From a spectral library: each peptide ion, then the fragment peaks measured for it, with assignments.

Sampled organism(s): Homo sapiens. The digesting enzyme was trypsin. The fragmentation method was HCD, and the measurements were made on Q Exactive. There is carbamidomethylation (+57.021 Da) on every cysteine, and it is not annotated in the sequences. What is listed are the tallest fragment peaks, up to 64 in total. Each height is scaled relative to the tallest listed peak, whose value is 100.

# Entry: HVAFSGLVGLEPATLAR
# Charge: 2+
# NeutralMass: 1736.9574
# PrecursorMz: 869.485
[110.071,70] <immonium H>;[120.081,9] <immonium F>;[129.102,4];[136.075,10]
[138.066,8];[159.092,4];[164.118,11];[169.098,3] <int. PA>
[175.118,15] <y1>;[178.461,2];[209.139,100] <a2>;[237.134,85] <b2>
[261.124,3];[270.145,3] <int. PAT>;[290.161,33] <b3-H2O>;[308.170,23] <b3>
[343.994,3];[359.242,2] <y3>;[427.244,4] <y8-NH3++>;[455.238,12] <b4>
[462.232,7];[524.259,2] <b5-H2O>;[542.271,4] <b5>;[581.285,2] <b6-H2O>
[591.273,3];[599.292,3] <b6>;[628.376,32] <y6>;[684.379,6] <a7>
[696.941,3];[704.352,4];[712.375,12] <b7>;[757.413,8] <y7>
[811.443,10] <b8>;[817.445,4];[918.491,3];[927.522,39] <y9>
[981.539,3] <b10>;[1026.596,25] <y10>;[1027.585,7];[1104.552,3]
[1110.590,7] <b11>;[1139.671,3] <y11>;[1196.698,19] <y12>;[1219.586,3]
[1283.724,35] <y13>;[1430.798,27] <y14>;[1501.834,85] <y15>;[1503.806,11]
[1600.896,13] <y16>
Reliability: 0.99

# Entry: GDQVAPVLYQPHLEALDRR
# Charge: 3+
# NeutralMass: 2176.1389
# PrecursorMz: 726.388
[101.071,73] <immonium Q>;[102.055,5] <immonium E>;[110.072,8] <immonium H>;[120.081,64]
[127.050,7];[129.065,7];[129.102,24];[136.076,17] <immonium Y>
[141.102,5] <int. AP-CO>;[143.118,7] <int. VA-CO>;[147.112,7];[169.097,9] <int. AP>
[169.133,23] <int. PV-CO>;[171.112,6] <int. VA>;[173.055,32] <b2>;[175.119,40] <y1>
[183.112,8];[185.092,8];[190.082,14];[197.128,24] <int. PV>
[200.139,14] <int. QV-CO>;[228.133,6] <int. QV>;[233.164,35];[235.118,7] <int. PH>
[244.092,24] <int. DQ>;[268.164,16] <int. VAP>;[292.129,5] <int. YQ>;[301.114,69] <b3>
[310.212,24] <int. PVL>;[315.168,7];[322.188,5];[327.130,6]
[331.217,29] <y2>;[337.149,6];[355.125,5];[372.150,5]
[400.183,9] <b4>;[428.235,8] <y3-H2O>;[443.224,6] <a5>;[446.244,7] <y3>
[471.219,9] <b5>;[553.803,6] <y9++>;[558.363,5];[652.331,6]
[699.362,6] <y11++>;[699.862,7] <y11++ iso1>;[721.352,8];[755.904,5] <y12++>
[756.410,7] <y12++ iso1>;[789.404,6];[805.435,18] <y13++>;[819.885,7]
[844.970,13] <y14-H2O++>;[845.458,26] <y14-NH3++>;[853.967,74] <y14++>;[854.471,100] <y7-H2O>
[880.481,8] <y15-H2O++>;[880.978,15] <y15-NH3++>;[889.484,41] <y15++>;[939.020,8] <y16++>
[939.524,14] <y16++ iso1>;[1028.000,8];[1088.588,8] <y9-H2O>;[1089.580,14] <y9-NH3>
Reliability: 0.99